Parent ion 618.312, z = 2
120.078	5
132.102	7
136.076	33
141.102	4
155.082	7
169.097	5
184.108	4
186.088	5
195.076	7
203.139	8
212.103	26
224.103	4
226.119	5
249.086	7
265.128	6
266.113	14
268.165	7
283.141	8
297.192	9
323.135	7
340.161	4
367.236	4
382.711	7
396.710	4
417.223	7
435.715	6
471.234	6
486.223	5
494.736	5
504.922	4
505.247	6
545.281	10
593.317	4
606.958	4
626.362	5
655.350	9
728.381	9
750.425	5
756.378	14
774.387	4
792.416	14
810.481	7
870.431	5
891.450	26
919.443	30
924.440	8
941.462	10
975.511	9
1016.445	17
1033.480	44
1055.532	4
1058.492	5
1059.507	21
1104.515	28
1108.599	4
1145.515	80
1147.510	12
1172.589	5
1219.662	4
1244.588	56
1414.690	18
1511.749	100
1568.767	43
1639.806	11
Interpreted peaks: {"y1": 132.102, "Y immonium": 136.076, "y2": 203.139, "QPN internal": 340.161, "b3": 417.223, "b4": 545.281, "PRQPN internal": 593.317, "a6": 728.381, "b6": 756.378, "a7": 891.450, "b7": 919.443, "y8": 975.511, "b8-NH3": 1016.445, "b8": 1033.480, "y9-NH3": 1055.532, "b9": 1104.515}
Likeliest peptide: YPRQPNYNAL (confidence 99%)
Molecular formula: C56H82N16O16
Intensity explained: 29%
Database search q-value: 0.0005
Precursor neutral mass: 1234.609 Da
Residues whose order the peaks leave open: Y1-P2, P5-N6

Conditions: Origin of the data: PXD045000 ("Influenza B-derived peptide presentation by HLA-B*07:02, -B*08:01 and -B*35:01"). Sample from Homo sapiens. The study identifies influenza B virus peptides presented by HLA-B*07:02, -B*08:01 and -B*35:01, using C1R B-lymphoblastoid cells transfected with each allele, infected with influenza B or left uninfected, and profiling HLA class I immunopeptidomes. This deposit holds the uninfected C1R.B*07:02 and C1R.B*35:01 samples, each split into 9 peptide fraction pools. The sample: strain: C1R.B*07:02; material: B-lymphoblastoid cells; genotype: transfected with HLA-B*07:02; treatment: uninfected; extract: HLA class I peptides immunopurified with W6/32 antibody; fraction: pool 3. Was there a digestion step? No, the peptides were measured without protease treatment. The instrument was Q Exactive.